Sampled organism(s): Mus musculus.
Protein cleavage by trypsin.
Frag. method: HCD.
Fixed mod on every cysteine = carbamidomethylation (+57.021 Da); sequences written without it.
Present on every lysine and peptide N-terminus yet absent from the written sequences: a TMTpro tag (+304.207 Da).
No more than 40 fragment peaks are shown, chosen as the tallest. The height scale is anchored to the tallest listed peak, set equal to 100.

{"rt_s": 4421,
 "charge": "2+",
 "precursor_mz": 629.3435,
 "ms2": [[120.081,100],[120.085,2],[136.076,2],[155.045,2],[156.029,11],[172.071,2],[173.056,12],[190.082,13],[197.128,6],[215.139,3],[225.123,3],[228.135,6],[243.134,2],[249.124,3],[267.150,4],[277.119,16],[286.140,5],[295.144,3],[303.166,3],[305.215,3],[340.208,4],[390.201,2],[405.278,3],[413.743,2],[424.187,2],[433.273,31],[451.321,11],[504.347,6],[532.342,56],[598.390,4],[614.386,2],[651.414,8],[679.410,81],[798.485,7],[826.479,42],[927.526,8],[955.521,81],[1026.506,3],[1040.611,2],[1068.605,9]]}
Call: QVFFELNG 99%
Molecular formula: C53[13C]7H89N11[15N]2O16
Explained intensity: 91%
Precursor neutral mass: 1256.672 Da
Cleavage: one end was not made by the enzyme
Ion assignments: 120.081 immonium F | 172.071 y2-H2O | 173.056 y2-NH3 | 190.082 y2 | 215.139 internal EL-CO | 225.123 internal EL-H2O | 228.135 internal LN | 243.134 internal EL | 249.124 internal FE-CO | 267.150 internal FF-CO | 277.119 internal FE | 286.140 y3-NH3 | 295.144 internal FF | 303.166 y3 | 305.215 intact tag | 390.201 internal FEL | 405.278 a1 | 424.187 internal FFE | 433.273 b1 | 504.347 a2 | 532.342 b2 | 651.414 a3 | 679.410 b3 | 798.485 a4 | 826.479 b4 | 927.526 a5 | 955.521 b5 | 1040.611 a6 | 1068.605 b6